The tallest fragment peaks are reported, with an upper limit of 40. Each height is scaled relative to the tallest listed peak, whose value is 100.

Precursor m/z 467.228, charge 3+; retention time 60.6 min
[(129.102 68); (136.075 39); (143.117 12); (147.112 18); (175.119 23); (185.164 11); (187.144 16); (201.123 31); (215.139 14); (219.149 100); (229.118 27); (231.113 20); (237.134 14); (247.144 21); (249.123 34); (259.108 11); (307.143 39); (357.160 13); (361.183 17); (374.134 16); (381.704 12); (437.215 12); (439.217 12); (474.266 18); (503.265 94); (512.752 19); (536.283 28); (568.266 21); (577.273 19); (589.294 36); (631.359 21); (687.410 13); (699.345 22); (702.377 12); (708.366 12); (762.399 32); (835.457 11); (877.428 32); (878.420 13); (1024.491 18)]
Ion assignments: {"y1 +K": 147.112, "y2 +C(cam)": 307.143, "y4 +PV": 503.265, "y5 +K": 631.359, "y6 +M": 762.399, "y6^2": 381.704, "y7 +D": 877.428, "y7^2": 439.217, "y8 +F": 1024.491, "y8^2": 512.752, "y9^2 +E": 577.273, "b2 +FV": 247.144, "y1-H2O": 129.102, "y9-H2O^2": 568.266, "a2": 219.149, "VE-CO internal": 201.123, "VE internal": 229.118, "PVC(cam) internal": 357.160}
Match: FVEFDMKPVC(cam)K, 99%
Monoisotopic mass: 1398.6676 Da
Explained intensity: 60%
Bond coverage: 8 of 10
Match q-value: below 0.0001
Precursor neutral mass: 1398.662 Da
Order taken from the database: F1-V2, P8-V9

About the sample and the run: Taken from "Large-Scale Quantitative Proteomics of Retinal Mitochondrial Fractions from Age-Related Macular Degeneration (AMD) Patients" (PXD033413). The specimen is from Homo sapiens. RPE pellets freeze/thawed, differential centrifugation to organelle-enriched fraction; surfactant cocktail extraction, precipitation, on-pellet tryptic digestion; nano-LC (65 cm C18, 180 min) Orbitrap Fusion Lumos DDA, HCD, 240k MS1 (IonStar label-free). Sample details: material: retinal pigment epithelium, organelle-enriched fraction; clinical group: early AMD (Minnesota Grading System stage 2). The digesting enzyme was trypsin. Acquisition instrument: Orbitrap Fusion Lumos.